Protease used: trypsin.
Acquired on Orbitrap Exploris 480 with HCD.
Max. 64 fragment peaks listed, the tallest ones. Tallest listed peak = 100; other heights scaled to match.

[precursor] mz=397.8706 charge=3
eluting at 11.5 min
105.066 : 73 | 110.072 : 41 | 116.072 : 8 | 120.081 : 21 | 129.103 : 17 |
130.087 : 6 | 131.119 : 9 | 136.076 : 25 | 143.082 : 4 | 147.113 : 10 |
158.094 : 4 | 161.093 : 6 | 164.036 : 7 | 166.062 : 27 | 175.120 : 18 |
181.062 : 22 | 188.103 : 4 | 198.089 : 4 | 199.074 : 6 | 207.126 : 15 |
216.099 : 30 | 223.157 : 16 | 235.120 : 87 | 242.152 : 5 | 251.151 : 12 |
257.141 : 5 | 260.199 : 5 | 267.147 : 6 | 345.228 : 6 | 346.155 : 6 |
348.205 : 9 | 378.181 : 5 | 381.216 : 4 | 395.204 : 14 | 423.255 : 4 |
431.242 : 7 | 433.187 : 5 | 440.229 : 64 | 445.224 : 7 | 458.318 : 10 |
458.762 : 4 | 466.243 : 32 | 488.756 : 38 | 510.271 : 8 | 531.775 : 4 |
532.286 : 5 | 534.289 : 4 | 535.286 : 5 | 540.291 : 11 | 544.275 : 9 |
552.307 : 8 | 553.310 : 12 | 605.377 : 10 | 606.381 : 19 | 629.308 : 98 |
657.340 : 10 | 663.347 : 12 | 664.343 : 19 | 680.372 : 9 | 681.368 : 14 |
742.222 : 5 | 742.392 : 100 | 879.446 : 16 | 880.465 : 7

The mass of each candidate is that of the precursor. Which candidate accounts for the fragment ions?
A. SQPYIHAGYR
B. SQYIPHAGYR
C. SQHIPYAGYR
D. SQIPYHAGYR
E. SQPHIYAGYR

The answer is E.

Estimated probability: 99%
Assigned peaks:
  175.12 y1+
  395.20 y3+
  466.24 y4+
  629.31 y5+
  742.39 y6+
  879.45 y7+
  440.23 y7++
  488.76 y8++
  216.10 b2+
  158.09 y1-NH3+
  378.18 y3-NH3+
  544.28 y9-NH3++
  198.09 b2-H2O+
  199.07 b2-NH3+
  433.19 b4-NH3+
  188.10 a2+
  207.13 PH-CO internal
  223.16 HI-CO internal
  235.12 PH internal
  251.15 HI internal
  348.21 PHI internal
  110.07 immonium H
  136.08 immonium Y